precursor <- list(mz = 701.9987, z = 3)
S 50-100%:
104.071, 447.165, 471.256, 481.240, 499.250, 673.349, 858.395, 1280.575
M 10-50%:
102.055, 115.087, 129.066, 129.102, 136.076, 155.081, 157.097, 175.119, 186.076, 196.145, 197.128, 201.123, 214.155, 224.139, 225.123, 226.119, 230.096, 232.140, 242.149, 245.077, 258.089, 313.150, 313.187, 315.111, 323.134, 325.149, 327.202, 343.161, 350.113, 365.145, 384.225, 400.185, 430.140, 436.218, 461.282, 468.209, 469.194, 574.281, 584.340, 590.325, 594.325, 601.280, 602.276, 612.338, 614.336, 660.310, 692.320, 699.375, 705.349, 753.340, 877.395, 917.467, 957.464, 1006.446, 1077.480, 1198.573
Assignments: y(1) 175.119, y(4) 461.282, y(5) 590.325, y(6) 705.349, y(8) 877.395, y(9) 1006.446, y(10) 1077.480, y(12)++ 660.310, y(14)++ 753.340, b(2) 242.149, y(16)-H2O++ 858.395, b(2)-H2O 224.139, b(2)-NH3 225.123, b(4)-H2O 468.209, b(4)-NH3 469.194, a(2) 214.155, Imm-E 102.055
Shortlist: {"QLEDIADNKAEGDDESAKR": "99%"}
Theoretical neutral mass: 2102.9716 Da
Mass error: +1.3 ppm
Share of listed intensity explained: 26%
Cleavages seen: 10 of 18
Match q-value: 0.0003
Observed mass: 2102.974 Da

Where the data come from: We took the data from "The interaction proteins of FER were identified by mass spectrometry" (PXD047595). Sample organism: Arabidopsis thaliana. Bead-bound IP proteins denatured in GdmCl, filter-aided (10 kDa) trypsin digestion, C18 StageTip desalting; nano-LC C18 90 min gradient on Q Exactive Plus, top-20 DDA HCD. Sample conditions: genotype: FER-GFP transgenic; treatment: FER-GFP pull-down. The digest was prepared with trypsin. The instrument in this experiment was Q Exactive Plus; ions were fragmented by HCD.